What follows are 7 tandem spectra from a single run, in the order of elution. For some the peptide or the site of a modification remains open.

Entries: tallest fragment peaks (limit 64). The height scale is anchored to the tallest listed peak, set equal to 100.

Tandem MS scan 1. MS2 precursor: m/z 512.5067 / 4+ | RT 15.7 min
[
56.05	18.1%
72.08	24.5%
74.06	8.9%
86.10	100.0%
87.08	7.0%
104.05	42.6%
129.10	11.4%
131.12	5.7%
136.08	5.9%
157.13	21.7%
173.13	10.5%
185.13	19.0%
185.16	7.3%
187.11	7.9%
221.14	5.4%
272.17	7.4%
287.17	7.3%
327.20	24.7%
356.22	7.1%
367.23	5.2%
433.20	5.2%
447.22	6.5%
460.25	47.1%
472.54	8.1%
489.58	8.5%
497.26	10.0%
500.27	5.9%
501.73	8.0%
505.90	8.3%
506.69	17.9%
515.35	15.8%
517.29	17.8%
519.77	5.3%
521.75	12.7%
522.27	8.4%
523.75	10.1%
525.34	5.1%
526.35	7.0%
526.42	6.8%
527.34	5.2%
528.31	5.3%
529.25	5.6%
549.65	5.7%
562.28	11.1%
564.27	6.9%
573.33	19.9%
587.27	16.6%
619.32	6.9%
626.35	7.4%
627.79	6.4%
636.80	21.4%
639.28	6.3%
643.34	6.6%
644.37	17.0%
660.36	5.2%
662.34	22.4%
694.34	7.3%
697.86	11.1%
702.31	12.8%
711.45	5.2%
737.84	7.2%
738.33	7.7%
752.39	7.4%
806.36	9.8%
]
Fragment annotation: 72.08 -> V immonium; 74.06 -> T immonium; 86.10 -> L/I immonium; 104.05 -> M immonium; 157.13 -> int. AL-CO; 185.13 -> int. AL; 272.17 -> y2; 287.17 -> y5^2+; 433.20 -> b4-H2O; 460.25 -> y4; 521.75 -> b10^2+; 573.33 -> y5; 587.27 -> b11^2+; 626.35 -> y6-H2O; 627.79 -> b12-H2O^2+; 636.80 -> b12^2+; 644.37 -> y6; 702.31 -> b13^2+; 737.84 -> b14^2+
ID: QQHGPSHQAAMVMALTSPR
Confidence in the match: 90%
Chemical formula: C85H139N29O26S2
Intensity explained: 50%
Neutral mass: 2045.998 Da

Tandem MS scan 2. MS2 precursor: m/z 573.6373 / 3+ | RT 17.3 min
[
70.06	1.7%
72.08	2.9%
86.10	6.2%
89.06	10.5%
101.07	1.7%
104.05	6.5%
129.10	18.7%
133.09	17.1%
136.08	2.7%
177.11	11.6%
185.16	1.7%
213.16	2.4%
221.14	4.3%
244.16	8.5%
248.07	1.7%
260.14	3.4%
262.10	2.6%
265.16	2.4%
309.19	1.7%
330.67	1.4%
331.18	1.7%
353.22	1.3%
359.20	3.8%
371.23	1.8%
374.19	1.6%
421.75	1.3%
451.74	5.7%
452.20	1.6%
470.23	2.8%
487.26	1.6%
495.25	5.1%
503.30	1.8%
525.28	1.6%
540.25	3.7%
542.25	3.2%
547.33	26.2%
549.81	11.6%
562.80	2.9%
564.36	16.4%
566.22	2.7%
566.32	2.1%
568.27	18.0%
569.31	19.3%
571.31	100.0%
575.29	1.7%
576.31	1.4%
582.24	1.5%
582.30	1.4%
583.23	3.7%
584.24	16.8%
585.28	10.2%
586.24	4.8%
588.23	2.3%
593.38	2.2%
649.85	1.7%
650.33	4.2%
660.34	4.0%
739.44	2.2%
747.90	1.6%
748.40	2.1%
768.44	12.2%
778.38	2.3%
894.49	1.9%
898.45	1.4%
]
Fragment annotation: 70.06 -> P immonium; 86.10 -> L/I immonium; 101.07 -> Q immonium; 104.05 -> M immonium; 136.08 -> Y immonium; 359.20 -> y3; 487.26 -> y4; 650.33 -> y5; 739.44 -> b6; 778.38 -> y6
ID: IREILNMAQYQPSR
Confidence in the match: 90%
Chemical formula: C74H123N23O22S
Intensity explained: 8%
Neutral mass: 1717.890 Da

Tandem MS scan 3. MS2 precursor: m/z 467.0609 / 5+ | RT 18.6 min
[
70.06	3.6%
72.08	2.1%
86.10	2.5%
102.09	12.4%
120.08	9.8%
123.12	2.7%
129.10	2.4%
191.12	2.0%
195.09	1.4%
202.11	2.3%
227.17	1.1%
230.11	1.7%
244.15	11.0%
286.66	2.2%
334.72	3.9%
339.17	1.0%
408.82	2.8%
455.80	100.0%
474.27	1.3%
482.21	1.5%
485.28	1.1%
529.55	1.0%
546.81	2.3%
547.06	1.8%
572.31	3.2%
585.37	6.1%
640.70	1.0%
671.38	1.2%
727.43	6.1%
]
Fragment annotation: 70.06 -> P immonium; 72.08 -> V immonium; 86.10 -> L/I immonium; 120.08 -> F immonium; 191.12 -> a2; 286.66 -> y5^2+; 572.31 -> y5; 671.38 -> y6
ID: FAGHPAAQVKLEWPKVPSNVR
Confidence in the match: 60%
Competing matches: another sequence or form (40%)
Neutral mass: 2330.268 Da

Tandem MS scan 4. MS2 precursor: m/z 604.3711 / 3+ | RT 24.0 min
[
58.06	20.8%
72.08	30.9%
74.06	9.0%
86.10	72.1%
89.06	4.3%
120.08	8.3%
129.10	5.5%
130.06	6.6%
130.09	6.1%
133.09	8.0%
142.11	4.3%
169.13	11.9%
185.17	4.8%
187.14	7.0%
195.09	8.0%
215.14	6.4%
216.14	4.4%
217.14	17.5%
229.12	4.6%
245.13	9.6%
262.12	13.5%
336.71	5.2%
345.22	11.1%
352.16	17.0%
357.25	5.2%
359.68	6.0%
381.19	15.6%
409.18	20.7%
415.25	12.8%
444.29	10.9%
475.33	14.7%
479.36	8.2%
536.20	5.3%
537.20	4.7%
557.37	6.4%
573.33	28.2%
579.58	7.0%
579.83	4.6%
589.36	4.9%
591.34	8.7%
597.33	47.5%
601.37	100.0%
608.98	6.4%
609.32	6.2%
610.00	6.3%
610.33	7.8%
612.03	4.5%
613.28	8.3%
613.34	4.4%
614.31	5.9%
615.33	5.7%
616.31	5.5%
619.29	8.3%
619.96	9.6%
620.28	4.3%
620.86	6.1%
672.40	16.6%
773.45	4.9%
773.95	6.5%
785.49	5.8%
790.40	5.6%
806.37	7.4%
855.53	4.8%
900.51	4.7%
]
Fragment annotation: 74.06 -> y1^2+; 86.10 -> L/I immonium; 129.10 -> y1-H2O; 130.09 -> y1-NH3; 357.25 -> y3; 557.37 -> y5; 855.53 -> b8
ID: SLKLTQALTGQLSIPIK
Confidence in the match: 90%
Chemical formula: C82H147N21O24
Intensity explained: 14%
Neutral mass: 1810.091 Da

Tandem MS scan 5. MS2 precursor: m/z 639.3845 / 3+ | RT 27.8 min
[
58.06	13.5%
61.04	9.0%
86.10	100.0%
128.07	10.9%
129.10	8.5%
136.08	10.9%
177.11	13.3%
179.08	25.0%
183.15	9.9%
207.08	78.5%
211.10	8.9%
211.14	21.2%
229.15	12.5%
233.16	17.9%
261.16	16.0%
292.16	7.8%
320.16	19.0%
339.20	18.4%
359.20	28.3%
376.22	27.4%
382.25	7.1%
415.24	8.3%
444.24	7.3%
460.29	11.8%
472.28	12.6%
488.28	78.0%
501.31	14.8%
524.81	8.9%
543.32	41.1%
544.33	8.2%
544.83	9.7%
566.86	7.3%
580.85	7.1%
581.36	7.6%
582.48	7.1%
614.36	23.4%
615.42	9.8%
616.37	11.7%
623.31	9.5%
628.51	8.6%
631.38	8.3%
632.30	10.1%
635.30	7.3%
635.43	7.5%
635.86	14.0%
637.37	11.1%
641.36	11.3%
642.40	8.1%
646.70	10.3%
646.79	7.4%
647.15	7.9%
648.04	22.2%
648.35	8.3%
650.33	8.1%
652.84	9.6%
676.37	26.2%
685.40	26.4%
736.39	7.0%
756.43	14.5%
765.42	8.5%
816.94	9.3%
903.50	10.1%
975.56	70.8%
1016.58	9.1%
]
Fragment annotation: 86.10 -> L/I immonium; 359.20 -> y3; 472.28 -> y4; 543.32 -> y5; 580.85 -> b10^2+; 581.36 -> b10^2+ M+1; 614.36 -> y6; 615.42 -> b5; 616.37 -> b11^2+; 685.40 -> y7; 756.43 -> y8
ID: ILKFLPTFSLAAAALPSR
Confidence in the match: 90%
Chemical formula: C92H150N22O22
Intensity explained: 26%
Neutral mass: 1915.132 Da

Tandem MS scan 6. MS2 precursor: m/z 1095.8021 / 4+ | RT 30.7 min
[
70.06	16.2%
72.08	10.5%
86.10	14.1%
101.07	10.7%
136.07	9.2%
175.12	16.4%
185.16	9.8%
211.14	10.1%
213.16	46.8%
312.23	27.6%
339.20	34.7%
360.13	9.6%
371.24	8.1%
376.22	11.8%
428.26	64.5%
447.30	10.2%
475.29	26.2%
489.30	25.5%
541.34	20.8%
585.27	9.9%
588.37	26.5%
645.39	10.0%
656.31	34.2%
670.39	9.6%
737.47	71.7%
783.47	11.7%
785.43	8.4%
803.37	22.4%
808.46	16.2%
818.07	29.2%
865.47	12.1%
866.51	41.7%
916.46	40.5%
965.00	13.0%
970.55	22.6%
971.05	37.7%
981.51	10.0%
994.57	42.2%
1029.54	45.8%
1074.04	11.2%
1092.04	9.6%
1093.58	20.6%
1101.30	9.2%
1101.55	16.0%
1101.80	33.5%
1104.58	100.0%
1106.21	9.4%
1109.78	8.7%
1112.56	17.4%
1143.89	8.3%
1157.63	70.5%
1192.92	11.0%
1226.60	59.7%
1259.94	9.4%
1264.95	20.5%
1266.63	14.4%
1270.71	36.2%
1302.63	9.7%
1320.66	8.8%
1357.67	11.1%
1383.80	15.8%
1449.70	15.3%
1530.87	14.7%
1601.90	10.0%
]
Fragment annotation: 70.06 -> P immonium; 72.08 -> V immonium; 86.10 -> L/I immonium; 101.07 -> Q immonium; 136.07 -> Y immonium; 175.12 -> y1; 185.16 -> a2; 213.16 -> b2; 312.23 -> b3; 339.20 -> int. LQP; 360.13 -> int. C[+57.0215]AQ; 376.22 -> int. LVY; 475.29 -> b4; 489.30 -> int. LVYL; 588.37 -> b5; 645.39 -> b6; 785.43 -> b14^2+; 808.46 -> b7; 818.07 -> y22^3+; 865.47 -> b8; 965.00 -> b17^2+; 1192.92 -> b31^3+; 1226.60 -> y22^2+; 1264.95 -> y34^3+; 1266.63 -> y12; 1302.63 -> y35^3+
ID: VLVYLGYGSLVNKYC[+57.0215]AQPSFC[+57.0215]PNELLQPLHDLAAEASSR
Confidence in the match: 90%
Chemical formula: C196H303N51O59S2
Intensity explained: 34%
Neutral mass: 4379.179 Da

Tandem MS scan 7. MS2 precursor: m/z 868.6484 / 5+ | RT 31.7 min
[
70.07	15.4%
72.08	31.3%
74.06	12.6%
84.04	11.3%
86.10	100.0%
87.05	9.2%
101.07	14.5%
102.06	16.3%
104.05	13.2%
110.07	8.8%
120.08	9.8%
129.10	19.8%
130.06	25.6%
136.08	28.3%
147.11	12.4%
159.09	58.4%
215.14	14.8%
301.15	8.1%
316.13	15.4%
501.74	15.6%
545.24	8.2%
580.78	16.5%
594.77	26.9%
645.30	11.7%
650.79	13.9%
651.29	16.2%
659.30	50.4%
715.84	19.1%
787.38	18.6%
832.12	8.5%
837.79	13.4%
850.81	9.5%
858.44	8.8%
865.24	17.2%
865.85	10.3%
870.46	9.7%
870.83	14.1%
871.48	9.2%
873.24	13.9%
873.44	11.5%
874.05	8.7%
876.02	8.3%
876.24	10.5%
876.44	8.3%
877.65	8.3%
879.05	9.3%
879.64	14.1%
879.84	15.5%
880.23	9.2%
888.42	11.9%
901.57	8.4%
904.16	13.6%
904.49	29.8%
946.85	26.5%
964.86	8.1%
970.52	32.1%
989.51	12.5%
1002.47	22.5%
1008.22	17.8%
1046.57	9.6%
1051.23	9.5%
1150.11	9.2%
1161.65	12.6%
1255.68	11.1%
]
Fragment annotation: 70.07 -> P immonium; 72.08 -> V immonium; 74.06 -> y1^2+; 84.04 -> E-H2O immonium; 86.10 -> L/I immonium; 87.05 -> N immonium; 101.07 -> Q immonium; 102.06 -> E immonium; 104.05 -> M immonium; 110.07 -> H immonium; 129.10 -> y1-H2O; 147.11 -> y1; 159.09 -> W immonium; 215.14 -> int. LT; 301.15 -> int. AQT; 316.13 -> int. WE; 501.74 -> b8^2+; 545.24 -> b4; 594.77 -> b9^2+; 650.79 -> b10-NH3^2+; 651.29 -> b10-NH3^2+ M+1; 659.30 -> b10^2+; 715.84 -> b11^2+; 787.38 -> b6; 865.24 -> precursor-NH3^5+; 888.42 -> b7; 901.57 -> y8; 904.16 -> y25^3+; 904.49 -> y25^3+ M+1; 946.85 -> y26^3+; 970.52 -> y27^3+; 1002.47 -> b8; 1008.22 -> y28^3+; 1051.23 -> y29^3+; 1161.65 -> y10; 1255.68 -> y23^2+
ID: MERQELTNWEIAQTVLVALHSSSPTQEVMEEATLIVKK
Confidence in the match: 90%
Chemical formula: C189H312N50O62S2
Intensity explained: 69%
Neutral mass: 4338.206 Da

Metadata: The protease used was trypsin. Fragmentation | CID.